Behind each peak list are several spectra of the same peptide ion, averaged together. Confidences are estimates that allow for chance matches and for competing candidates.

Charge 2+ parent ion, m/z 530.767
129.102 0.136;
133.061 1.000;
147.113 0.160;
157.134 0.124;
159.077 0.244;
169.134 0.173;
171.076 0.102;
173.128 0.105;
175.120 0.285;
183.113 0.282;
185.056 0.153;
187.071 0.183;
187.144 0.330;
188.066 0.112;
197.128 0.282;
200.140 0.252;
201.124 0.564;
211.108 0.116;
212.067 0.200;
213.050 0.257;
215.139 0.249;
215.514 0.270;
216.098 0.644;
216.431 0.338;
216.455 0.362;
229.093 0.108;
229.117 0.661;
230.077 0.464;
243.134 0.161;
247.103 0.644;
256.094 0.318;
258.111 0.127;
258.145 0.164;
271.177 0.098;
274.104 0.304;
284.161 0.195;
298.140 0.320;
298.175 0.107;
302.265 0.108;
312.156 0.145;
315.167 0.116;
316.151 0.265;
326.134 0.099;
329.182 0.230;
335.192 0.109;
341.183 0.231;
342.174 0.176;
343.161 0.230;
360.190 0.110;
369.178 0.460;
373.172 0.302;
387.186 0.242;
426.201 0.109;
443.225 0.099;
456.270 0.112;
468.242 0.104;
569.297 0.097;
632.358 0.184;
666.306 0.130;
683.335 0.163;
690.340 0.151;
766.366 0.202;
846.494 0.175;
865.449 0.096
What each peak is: 133.061 y1 | 201.124 a2 | 211.108 b2-H2O | 229.093 y2-H2O | 229.117 b2 | 230.077 y2-NH3 | 247.103 y2 | 256.094 internal DSA-H2O | 258.145 internal SAV | 274.104 internal DSA | 298.140 b3-H2O | 315.167 internal VTN | 316.151 b3 | 329.182 internal TNL | 342.174 y3-H2O | 343.161 y3-NH3 | 360.190 y3 | 369.178 b4-H2O | 373.172 internal DSAV | 387.186 b4 | 443.225 internal TNLN | 468.242 b5-H2O | 569.297 b6-H2O | 683.335 b7-H2O
Match: LDSAVTNLNN
Reliability: 0.99
Also possible: -
PTMs: none
Theoretical neutral mass: 1059.5197 Da
Share of listed intensity explained: 48%
Organism: Escherichia coli

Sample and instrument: This one is from Escherichia coli. The spectra were recorded with HCD fragmentation.